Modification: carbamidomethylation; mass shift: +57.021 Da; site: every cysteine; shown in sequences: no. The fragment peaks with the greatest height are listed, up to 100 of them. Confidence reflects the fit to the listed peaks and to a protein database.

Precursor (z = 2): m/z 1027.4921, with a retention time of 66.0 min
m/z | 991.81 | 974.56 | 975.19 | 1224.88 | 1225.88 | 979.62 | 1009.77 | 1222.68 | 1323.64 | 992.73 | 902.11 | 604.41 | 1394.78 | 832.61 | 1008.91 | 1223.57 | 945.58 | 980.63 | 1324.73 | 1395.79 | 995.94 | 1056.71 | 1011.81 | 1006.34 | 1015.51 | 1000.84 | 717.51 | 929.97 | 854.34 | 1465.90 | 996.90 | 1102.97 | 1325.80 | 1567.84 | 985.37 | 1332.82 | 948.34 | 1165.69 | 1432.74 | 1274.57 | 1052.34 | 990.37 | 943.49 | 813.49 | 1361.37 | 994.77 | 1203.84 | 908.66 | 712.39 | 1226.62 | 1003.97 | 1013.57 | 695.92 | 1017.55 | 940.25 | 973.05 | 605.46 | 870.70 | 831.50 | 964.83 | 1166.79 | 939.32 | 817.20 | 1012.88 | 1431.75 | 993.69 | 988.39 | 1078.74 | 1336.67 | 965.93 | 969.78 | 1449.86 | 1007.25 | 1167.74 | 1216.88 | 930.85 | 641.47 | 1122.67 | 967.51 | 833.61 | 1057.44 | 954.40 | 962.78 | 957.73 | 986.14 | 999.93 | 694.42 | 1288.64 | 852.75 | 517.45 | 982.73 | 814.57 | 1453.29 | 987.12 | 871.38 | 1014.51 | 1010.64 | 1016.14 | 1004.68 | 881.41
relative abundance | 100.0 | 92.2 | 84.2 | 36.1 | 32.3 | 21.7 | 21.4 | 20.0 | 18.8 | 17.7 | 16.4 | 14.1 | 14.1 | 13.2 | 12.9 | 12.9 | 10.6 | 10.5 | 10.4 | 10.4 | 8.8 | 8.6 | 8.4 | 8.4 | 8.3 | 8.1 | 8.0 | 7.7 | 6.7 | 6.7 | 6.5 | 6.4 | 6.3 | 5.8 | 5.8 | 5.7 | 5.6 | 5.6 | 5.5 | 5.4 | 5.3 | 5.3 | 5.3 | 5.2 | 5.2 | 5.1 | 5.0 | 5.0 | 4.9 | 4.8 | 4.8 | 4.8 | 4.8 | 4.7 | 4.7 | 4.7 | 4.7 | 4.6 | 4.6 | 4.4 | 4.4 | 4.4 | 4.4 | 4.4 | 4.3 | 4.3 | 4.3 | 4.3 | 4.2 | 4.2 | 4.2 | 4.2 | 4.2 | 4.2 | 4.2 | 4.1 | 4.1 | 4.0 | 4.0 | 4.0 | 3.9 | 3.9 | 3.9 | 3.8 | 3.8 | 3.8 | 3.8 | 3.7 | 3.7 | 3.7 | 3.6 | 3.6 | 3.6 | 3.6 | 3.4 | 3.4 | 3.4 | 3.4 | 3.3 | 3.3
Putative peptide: GTGGVDTAATGSVFDISNLDR via the M+1 peak - probable
Explained intensity: 24%
Cleavages seen: 11 of 20
Protein's organism: Mus musculus
Measured neutral mass: 2052.970 Da (M+1 peak)
Residues the ladder does not order: G1-T7, N18-R21
Annotation:
ion	m/z
y4	517.45
y5	604.41
y5 isotope	605.46
b8-H2O	641.47
b9-H2O	712.39
y6	717.51
b10-H2O	813.49
b10	831.50
y7	832.61
y7 isotope	833.61
y8	979.62
y8 isotope	980.63
b13-H2O	1056.71
y9	1078.74
y10	1165.69
y10 isotope	1166.79
y11	1222.68
y11 isotope	1223.57
y12	1323.64
y12 isotope	1324.73
b15	1336.67
y13	1394.78
y13 isotope	1395.79
b16-H2O	1431.75
b16	1449.86
y14	1465.90

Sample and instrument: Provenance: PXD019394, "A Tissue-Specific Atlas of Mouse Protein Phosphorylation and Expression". The sample was obtained from Mus musculus. Sample conditions: run type: fraction series; material: brain; extract: whole proteome, in-gel tryptic digest; fraction: 10. The proteins had been digested by trypsin. Recorded with CID fragmentation (instrument: LTQ Orbitrap). MS2 resolution: low (0.5 m/z tolerance).